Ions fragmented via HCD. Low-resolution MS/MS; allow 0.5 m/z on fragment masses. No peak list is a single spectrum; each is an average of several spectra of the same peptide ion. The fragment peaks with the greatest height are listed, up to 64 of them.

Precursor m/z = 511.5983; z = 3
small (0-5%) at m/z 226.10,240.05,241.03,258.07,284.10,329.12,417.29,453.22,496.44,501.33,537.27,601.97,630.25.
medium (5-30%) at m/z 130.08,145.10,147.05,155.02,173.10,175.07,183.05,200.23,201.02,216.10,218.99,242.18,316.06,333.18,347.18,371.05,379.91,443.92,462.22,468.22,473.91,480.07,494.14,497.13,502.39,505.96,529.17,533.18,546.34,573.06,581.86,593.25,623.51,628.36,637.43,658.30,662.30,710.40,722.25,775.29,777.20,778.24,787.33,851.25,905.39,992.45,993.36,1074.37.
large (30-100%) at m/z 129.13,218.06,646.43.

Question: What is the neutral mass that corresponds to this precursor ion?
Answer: 1531.773 Da, obtained as 3 × (m/z − 1.00728).

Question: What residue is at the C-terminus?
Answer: Lysine (K)

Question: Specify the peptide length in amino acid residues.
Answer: Residue count: 14.

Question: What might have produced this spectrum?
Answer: LKEAVSKDEAEDAK - 0.99

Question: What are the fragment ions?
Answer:
| m/z | ion |
|---|---|
| 129.13 | y1-H2O+ |
| 218.06 | y2+ |
| 646.43 | y12++ |
| 710.40 | y13++ |
| 777.20 | y7+ |
| 637.43 | y12-H2O++ |
| 147.05 | y1+ |
| 992.45 | y9+ |
| 581.86 | y11++ |
| 201.02 | y2-NH3+ |
| 658.30 | b12++ |
| 473.91 | y13+++ |
| 462.22 | y4+ |
| 242.18 | b2+ |
| 505.96 | parent-H2O+++ |
| 533.18 | y5+ |
| 371.05 | b3+ |
| 778.24 | y7+ isotope |
| 662.30 | y6+ |
| 993.36 | y9+ isotope |
| 546.34 | y10++ |
| 333.18 | y3+ |
| 628.36 | b6+ |
| 905.39 | y8+ |
| 537.27 | y10-H2O++ |
| 453.22 | y8++ |

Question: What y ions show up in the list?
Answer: y1, y2, y3, y4, y5, y6, y7, y8, y9, y10, y11, y12 and y13.

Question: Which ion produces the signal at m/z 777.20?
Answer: The signal at m/z 777.20 is annotated y7+: the last 7 residues (DEAEDAK), charge 1+.

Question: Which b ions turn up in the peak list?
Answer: b2, b3, b6 and b12.